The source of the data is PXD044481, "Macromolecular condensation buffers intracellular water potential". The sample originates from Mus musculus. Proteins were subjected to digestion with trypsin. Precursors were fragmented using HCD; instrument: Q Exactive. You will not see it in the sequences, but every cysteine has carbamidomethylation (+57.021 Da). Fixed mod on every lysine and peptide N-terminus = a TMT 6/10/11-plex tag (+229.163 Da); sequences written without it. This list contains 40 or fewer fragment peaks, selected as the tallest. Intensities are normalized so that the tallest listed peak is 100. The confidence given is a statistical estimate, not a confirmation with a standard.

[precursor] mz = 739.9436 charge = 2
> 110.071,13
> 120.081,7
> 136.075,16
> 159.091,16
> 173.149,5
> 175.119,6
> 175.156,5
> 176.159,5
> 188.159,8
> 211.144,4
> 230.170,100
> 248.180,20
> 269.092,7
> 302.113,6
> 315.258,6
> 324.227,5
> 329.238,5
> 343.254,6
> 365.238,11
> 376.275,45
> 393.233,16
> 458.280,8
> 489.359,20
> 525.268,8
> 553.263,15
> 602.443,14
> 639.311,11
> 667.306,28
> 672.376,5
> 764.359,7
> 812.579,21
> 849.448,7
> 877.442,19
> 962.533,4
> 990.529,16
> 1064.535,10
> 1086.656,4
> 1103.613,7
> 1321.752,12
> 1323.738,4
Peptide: YCNPLLIK
Probability correct: 99%
Also possible: nothing close
Molecular formula: C63[13C]8H117N13[15N]2O16S
Monoisotopic mass: 1477.8733 Da
Share of listed intensity explained: 71%
Protein: BC035947 protein (BC035947, Q8K030)
Location: 322-329
Protein's organism: Mus musculus
Stretches of unproven order: none
Fragment matches:
imm. Y: 136.075
internal PL: 211.144
cleaved tag: 230.170
internal PLL: 324.227
a1: 365.238
y1: 376.275
b1: 393.233
y2: 489.359
a2: 525.268
b2: 553.263
y3: 602.443
a3: 639.311
b3: 667.306
b4: 764.359
y5: 812.579
a5: 849.448
b5: 877.442
a6: 962.533
b6: 990.529
y7: 1086.656
b7: 1103.613